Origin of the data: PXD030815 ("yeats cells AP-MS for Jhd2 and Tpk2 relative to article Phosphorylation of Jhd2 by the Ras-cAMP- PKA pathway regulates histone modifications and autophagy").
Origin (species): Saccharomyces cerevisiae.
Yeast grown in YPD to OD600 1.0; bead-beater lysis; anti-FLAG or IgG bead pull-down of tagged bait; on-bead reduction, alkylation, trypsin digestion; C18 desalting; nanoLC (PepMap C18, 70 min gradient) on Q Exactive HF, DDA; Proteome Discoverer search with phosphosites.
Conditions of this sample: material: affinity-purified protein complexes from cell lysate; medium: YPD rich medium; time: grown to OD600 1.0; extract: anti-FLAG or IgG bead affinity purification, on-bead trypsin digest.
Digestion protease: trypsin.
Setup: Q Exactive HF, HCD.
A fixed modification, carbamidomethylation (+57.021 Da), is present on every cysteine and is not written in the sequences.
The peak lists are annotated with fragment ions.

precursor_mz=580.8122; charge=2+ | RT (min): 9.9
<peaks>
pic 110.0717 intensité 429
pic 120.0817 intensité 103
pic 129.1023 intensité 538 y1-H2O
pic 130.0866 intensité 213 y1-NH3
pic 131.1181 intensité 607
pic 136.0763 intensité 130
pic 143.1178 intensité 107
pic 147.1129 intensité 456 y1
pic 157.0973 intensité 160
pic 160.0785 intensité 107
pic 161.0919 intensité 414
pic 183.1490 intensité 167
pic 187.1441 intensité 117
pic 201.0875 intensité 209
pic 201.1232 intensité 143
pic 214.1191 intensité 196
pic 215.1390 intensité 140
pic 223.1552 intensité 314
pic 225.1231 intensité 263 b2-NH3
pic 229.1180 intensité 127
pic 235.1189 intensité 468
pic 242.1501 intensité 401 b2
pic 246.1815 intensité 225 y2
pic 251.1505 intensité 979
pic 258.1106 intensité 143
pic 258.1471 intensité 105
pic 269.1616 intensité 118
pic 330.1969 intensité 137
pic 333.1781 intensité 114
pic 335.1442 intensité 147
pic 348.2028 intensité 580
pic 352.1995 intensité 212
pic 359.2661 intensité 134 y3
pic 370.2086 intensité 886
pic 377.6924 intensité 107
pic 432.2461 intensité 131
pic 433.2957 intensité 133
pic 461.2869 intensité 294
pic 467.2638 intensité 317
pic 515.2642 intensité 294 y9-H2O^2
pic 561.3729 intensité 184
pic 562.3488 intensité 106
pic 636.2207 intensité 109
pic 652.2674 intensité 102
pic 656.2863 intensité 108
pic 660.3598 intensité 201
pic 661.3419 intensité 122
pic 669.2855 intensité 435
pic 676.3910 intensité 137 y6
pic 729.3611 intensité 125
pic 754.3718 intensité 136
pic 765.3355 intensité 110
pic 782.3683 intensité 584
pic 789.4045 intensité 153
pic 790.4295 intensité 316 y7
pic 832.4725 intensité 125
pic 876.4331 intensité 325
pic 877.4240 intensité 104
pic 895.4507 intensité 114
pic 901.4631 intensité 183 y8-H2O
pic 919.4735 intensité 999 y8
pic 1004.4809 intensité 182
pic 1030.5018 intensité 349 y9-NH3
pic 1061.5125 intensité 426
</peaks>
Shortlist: {"LQENDTTLVK": "high, 99%"}
Modifications: none | Elemental formula: C49H85N13O19 | Matched intensity: 27% | Bonds covered: 6 of 9 | Protein match: Fatty acid synthase subunit beta (FAS1, P07149) | Position in protein: 109-118 | Organism: Saccharomyces cerevisiae | Measured neutral mass: 1159.610 Da | Residues the ladder does not order: L1-Q2, D5-T7